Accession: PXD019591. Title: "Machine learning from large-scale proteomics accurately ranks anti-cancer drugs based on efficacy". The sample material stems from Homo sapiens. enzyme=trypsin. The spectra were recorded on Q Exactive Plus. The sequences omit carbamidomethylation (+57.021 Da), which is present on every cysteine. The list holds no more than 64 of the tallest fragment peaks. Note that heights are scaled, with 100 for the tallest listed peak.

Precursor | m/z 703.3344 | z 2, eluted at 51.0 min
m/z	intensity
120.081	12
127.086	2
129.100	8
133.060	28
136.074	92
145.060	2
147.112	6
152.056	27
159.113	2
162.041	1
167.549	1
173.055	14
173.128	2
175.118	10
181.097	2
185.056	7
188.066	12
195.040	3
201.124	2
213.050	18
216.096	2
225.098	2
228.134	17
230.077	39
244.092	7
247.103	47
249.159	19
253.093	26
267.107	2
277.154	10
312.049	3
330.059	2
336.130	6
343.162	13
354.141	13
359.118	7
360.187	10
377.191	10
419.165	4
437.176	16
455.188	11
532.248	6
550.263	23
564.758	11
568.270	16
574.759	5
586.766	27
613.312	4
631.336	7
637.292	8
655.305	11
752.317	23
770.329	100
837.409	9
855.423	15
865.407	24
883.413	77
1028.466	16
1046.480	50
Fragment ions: 133.060 y1 | 247.103 y2 | 360.187 y3 | 253.093 b2 | 354.141 b3 | 455.188 b4 | 568.270 b5 | 655.305 b6 | 770.329 b7 | 883.413 b8 | 1046.480 b9 | 230.077 y2-NH3 | 343.162 y3-NH3 | 336.130 b3-H2O | 437.176 b4-H2O | 550.263 b5-H2O | 637.292 b6-H2O | 752.317 b7-H2O | 865.407 b8-H2O | 1028.466 b9-H2O | 225.098 a2 | 855.423 a8 | 173.128 internal LS-CO | 201.124 internal LS | 228.134 internal LN | 249.159 internal IY-CO | 277.154 internal IY | 136.074 imm(Y)
Proposed sequence: DHTTLSDIYLNN
Conf.: 99%
Mods: none; Error: +1.5 ppm; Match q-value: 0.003; Residues the ladder does not order: D1-H2